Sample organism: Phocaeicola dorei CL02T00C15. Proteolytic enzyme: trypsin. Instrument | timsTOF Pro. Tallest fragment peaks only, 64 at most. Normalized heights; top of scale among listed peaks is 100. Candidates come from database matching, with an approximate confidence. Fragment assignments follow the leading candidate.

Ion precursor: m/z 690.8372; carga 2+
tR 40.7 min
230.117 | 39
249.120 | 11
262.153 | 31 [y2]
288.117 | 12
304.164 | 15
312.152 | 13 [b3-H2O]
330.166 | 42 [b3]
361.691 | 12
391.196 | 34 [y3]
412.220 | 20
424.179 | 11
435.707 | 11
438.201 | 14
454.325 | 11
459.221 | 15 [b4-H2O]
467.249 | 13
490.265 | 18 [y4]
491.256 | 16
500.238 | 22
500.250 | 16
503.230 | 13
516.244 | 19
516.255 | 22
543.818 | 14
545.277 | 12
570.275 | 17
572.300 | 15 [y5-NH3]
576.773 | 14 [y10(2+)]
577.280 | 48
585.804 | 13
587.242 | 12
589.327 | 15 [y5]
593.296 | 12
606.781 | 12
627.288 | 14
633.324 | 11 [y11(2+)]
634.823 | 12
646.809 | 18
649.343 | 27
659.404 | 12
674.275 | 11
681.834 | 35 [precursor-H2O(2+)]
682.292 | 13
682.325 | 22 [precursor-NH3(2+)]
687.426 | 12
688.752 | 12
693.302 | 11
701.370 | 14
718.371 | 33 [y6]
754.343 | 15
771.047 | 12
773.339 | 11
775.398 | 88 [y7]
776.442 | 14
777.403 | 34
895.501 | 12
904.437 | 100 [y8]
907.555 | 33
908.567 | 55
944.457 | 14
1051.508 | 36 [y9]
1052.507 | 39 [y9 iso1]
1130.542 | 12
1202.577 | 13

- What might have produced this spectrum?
  DLTFEGEVVESR, probability 0.99

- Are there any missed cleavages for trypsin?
  Zero.

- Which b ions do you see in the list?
  b3.

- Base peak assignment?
  m/z 904.437 is y8: the last 8 residues (EGEVVESR), charge 1+.

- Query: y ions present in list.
  y2, y3, y4, y5, y6, y7, y8, y9, y10 and y11.